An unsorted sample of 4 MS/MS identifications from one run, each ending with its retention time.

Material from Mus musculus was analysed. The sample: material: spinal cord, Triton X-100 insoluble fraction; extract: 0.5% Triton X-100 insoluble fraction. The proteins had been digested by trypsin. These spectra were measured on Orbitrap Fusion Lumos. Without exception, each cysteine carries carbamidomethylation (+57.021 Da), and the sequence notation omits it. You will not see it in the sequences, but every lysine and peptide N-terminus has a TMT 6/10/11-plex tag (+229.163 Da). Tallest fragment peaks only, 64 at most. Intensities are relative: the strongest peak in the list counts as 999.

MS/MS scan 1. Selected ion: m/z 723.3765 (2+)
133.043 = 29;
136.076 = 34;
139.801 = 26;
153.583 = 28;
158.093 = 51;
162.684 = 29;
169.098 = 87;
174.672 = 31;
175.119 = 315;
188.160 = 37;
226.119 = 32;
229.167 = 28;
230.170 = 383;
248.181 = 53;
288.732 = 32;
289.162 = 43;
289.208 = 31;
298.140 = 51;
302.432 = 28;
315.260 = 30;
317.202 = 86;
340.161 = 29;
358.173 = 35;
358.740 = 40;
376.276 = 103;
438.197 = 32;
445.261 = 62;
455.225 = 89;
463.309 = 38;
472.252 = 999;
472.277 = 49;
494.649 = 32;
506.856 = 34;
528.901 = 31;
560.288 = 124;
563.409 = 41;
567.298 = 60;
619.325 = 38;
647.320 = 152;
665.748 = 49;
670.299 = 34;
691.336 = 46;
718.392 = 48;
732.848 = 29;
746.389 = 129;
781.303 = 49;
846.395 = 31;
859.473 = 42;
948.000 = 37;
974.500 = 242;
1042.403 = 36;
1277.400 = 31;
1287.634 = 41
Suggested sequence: SQDSVLDPAER (99%)
Fragment ions: 158.09 (y1-NH3), 169.10 (int. PA), 175.12 (y1), 230.17 (tag ion), 289.21 (a1), 298.14 (int. PAE), 317.20 (b1), 358.17 (y3-NH3), 445.26 (b2), 455.23 (y4-NH3), 472.25 (y4), 560.29 (b3), 619.33 (a4), 647.32 (b4), 718.39 (a5), 746.39 (b5), 859.47 (b6), 974.50 (b7)
RT: 54.0 min

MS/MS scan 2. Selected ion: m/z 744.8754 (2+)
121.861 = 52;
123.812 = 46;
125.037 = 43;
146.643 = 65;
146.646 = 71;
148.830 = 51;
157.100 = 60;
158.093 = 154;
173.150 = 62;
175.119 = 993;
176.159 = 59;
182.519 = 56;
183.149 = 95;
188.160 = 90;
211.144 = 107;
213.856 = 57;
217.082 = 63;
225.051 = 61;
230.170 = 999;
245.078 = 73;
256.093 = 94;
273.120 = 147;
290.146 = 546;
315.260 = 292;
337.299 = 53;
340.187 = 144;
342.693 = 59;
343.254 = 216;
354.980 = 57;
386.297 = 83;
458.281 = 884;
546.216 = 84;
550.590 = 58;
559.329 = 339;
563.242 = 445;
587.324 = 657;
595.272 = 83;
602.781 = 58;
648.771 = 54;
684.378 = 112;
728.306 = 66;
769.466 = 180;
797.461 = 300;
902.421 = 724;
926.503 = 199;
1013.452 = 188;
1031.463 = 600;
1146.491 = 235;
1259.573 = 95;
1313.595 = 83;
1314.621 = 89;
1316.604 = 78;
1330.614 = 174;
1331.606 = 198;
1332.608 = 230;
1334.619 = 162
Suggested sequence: IDEPLEGSEDR (99%)
Fragment ions: 158.09 (y1-NH3), 175.12 (y1), 183.15 (int. PL-CO), 211.14 (int. PL), 217.08 (int. SE), 230.17 (tag ion), 245.08 (int. DE), 273.12 (y2-NH3), 290.15 (y2), 315.26 (a1), 340.19 (int. EPL), 343.25 (b1), 458.28 (b2), 546.22 (y5-NH3), 559.33 (a3), 563.24 (y5), 587.32 (b3), 684.38 (b4), 769.47 (a5), 797.46 (b5), 902.42 (y8), 926.50 (b6), 1013.45 (y9-H2O), 1031.46 (y9), 1146.49 (y10), 1314.62 (b10)
RT: 65.9 min

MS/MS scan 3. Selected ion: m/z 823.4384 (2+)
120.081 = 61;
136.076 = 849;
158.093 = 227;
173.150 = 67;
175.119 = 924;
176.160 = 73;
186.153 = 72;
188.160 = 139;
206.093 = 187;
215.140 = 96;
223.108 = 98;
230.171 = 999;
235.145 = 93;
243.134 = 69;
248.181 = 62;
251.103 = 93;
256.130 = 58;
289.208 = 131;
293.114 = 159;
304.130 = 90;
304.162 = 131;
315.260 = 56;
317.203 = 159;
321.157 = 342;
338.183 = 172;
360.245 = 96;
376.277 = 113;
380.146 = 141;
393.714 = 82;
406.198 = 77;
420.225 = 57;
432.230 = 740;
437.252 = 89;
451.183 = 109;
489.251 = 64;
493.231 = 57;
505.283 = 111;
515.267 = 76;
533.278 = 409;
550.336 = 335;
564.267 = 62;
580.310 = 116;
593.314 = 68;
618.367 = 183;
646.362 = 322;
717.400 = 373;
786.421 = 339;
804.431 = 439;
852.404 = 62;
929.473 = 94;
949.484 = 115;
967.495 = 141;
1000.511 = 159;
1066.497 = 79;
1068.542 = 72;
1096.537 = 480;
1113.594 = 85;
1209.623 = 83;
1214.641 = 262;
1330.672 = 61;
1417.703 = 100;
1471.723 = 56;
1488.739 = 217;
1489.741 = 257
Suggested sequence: SDTIASYELVYR (99%)
Fragment ions: 136.08 (immonium Y), 158.09 (y1-NH3), 175.12 (y1), 215.14 (int. TI), 223.11 (int. SY-CO), 230.17 (tag ion), 243.13 (int. EL), 251.10 (int. SY), 289.21 (a1), 293.11 (int. YE), 317.20 (b1), 321.16 (y2-NH3), 338.18 (y2), 380.15 (int. SYE), 406.20 (int. YEL), 420.23 (y3-NH3), 432.23 (b2), 437.25 (y3), 451.18 (int. ASYE), 493.23 (int. SYEL), 505.28 (a3), 515.27 (b3-H2O), 533.28 (b3), 550.34 (y4), 618.37 (a4), 646.36 (b4), 717.40 (b5), 786.42 (b6-H2O), 804.43 (b6), 929.47 (y7), 949.48 (b7-H2O), 967.50 (b7), 1000.51 (y8), 1068.54 (a8), 1096.54 (b8), 1113.59 (y9), 1209.62 (b9), 1214.64 (y10)
RT: 90.7 min

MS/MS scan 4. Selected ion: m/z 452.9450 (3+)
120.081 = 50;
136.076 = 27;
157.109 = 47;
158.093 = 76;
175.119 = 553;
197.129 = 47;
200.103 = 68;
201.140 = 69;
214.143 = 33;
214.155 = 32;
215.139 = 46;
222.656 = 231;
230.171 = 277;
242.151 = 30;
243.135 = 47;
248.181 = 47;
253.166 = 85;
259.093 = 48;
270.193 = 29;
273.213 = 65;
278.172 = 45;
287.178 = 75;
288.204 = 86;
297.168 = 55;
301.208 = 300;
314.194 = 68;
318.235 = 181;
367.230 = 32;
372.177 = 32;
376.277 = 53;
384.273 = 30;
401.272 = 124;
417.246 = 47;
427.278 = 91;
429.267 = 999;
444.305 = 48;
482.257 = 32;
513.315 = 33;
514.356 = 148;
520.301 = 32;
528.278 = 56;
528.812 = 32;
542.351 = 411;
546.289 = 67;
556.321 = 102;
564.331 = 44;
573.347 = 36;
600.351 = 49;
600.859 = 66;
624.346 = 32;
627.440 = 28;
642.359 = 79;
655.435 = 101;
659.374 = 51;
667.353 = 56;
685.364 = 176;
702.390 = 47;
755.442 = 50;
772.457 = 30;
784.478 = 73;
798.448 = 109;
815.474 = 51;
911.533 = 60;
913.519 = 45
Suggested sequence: AQLLEELRR (99%)
Fragment ions: 157.11 (y1-H2O), 158.09 (y1-NH3), 175.12 (y1), 214.14 (y3-NH3(2+)), 214.16 (int. QL-CO), 215.14 (int. LE-CO), 222.66 (y3(2+)), 230.17 (tag ion), 242.15 (int. QL), 243.14 (int. LE), 259.09 (int. EE), 270.19 (int. LR), 273.21 (a1), 278.17 (y4-H2O(2+)), 287.18 (y4(2+)), 301.21 (b1), 314.19 (y2-NH3), 372.18 (int. LEE), 401.27 (a2), 427.28 (y3-NH3), 429.27 (b2), 444.31 (y3), 514.36 (a3), 520.30 (y8-NH3(2+)), 528.28 (int. EELR), 528.81 (y8(2+)), 542.35 (b3), 556.32 (y4-NH3), 573.35 (y4), 627.44 (a4), 655.44 (b4), 685.36 (y5-NH3), 702.39 (y5), 784.48 (b5), 798.45 (y6-NH3), 815.47 (y6), 911.53 (y7-NH3), 913.52 (b6)
RT: 83.2 min